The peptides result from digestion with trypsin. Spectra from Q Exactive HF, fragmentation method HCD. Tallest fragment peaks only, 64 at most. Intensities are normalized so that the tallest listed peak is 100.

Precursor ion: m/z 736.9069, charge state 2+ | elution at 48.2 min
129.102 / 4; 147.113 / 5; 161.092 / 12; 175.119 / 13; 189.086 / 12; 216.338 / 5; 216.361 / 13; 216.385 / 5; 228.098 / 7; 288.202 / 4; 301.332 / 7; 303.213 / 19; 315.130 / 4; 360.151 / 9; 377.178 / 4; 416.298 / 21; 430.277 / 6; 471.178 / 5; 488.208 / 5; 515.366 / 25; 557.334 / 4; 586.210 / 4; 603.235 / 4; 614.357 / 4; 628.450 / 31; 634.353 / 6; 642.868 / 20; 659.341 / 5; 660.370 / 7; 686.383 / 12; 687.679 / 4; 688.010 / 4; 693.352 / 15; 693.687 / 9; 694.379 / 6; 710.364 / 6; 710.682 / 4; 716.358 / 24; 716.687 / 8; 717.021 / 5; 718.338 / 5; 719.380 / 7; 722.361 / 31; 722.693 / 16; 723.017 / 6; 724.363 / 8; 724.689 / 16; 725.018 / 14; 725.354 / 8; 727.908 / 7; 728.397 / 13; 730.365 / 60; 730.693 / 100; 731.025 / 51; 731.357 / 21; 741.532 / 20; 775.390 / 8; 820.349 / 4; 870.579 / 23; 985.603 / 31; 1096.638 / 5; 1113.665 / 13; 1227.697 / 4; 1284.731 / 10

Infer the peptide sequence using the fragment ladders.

The precursor has m/z 736.9069 and charge 2+, which gives a neutral mass of 1471.799 Da.

y series, C-terminal residue first, counted from water plus a proton (19.018):
y1 147.113: +128.095 = K
y2 303.213: +156.100 = R
y3 416.298: +113.085 = L/I
y4 515.366: +99.068 = V
y5 628.450: +113.084 = L/I
y6 741.532: +113.082 = L/I
y7 870.579: +129.047 = E
y8 985.603: +115.024 = D
y9 1113.665: +128.062 = Q
y10 1227.697: +114.032 = N
y11 1284.731: +57.034 = G
Step from the last y ion to MH+: 188.08 = a gap (could be G + M, or S + T, in either order)

Starting from a proton (1.007), the b series reads from the N-terminus:
b2 189.086: +188.079 = a gap (could be G + M, or S + T, in either order)
b4 360.151: +171.065 = a gap (could be G + N, in either order)
b5 488.208: +128.057 = Q
b6 603.235: +115.027 = D

Combined: [188.079 Da]GNQDELLVLRK. These steps give only the mass of each gap. Each L may be isoleucine.

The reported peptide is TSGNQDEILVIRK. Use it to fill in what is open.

TS accounts for the 188.079 gap (calc. 188.080).
Peptide mass: 1471.799 Da (calculated).

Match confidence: 0.99
Peaks accounted for: y(1)-H2O = 129.10, y(1) = 147.11, a(2) = 161.09, b(2) = 189.09, b(3)-H2O = 228.10, y(2) = 303.21, b(4) = 360.15, y(3) = 416.30, b(5)-NH3 = 471.18, b(5) = 488.21, y(4) = 515.37, y(9)++ = 557.33, b(6)-NH3 = 586.21, b(6) = 603.24, y(10)++ = 614.36, y(5) = 628.45, y(11)-NH3++ = 634.35, y(11)++ = 642.87, y(12)++ = 686.38, parent-H2O++ = 727.91, parent-NH3++ = 728.40, y(6) = 741.53, y(7) = 870.58, y(8) = 985.60, y(9)-NH3 = 1096.64, y(9) = 1113.67, y(10) = 1227.70, y(11) = 1284.73